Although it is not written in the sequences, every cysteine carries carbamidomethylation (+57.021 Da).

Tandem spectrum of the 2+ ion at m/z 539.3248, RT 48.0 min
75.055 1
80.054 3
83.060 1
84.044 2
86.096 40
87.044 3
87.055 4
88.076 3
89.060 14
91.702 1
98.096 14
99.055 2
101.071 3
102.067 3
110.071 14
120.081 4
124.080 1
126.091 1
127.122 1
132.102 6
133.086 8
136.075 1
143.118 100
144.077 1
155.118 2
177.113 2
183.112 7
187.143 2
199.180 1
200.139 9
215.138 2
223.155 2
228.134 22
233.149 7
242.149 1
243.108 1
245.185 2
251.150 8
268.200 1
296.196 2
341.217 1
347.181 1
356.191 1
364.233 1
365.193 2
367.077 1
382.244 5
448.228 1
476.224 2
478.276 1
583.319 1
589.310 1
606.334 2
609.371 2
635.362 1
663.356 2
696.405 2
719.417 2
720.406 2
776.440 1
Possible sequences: unassigned

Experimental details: The digesting enzyme was trypsin. Fragmentation technique: HCD.